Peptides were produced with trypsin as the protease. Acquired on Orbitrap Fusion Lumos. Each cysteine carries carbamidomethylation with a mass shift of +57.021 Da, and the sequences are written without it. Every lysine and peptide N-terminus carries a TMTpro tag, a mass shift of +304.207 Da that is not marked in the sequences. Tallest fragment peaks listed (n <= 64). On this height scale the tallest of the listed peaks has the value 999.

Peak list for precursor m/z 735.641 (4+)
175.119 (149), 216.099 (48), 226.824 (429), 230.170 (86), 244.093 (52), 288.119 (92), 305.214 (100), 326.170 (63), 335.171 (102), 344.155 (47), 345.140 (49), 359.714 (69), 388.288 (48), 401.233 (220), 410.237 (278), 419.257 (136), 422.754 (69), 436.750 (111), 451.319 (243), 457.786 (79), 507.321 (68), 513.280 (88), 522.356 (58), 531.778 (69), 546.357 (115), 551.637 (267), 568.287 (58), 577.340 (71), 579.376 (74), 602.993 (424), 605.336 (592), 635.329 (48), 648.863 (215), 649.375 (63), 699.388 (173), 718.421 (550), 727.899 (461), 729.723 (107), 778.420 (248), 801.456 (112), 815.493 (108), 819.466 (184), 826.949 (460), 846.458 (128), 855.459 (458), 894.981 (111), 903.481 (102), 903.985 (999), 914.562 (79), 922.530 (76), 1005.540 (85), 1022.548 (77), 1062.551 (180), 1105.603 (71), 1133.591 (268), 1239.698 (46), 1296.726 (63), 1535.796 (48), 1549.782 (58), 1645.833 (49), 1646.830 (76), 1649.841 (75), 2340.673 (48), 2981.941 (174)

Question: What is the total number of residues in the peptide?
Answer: 23 residues long.

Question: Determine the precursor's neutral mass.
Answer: 2938.535 Da; that is (m/z − 1.00728) times 4.

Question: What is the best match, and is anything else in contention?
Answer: NWLTADGAPGPTGTGGFIAEKDR (99%)

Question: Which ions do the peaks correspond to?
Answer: 175.12 = y1; 216.10 = int. GTG; 244.09 = int. ADG; 288.12 = int. TAD; 305.21 = intact tag; 345.14 = int. TADG; 419.26 = b1; 551.64 = y13^3+; 577.34 = a2; 602.99 = y15^3+; 605.34 = b2; 648.86 = y9^2+; 699.39 = y10^2+; 718.42 = b3; 727.90 = y11^2+; 778.42 = y12^2+; 801.46 = b4-H2O; 819.47 = b4; 826.95 = y13^2+; 846.46 = y14-H2O^2+; 855.46 = y14^2+; 894.98 = y15-H2O^2+; 903.99 = y15^2+; 922.53 = y5; 1005.54 = b6; 1062.55 = b7; 1133.59 = b8; 1239.70 = y8; 1296.73 = y9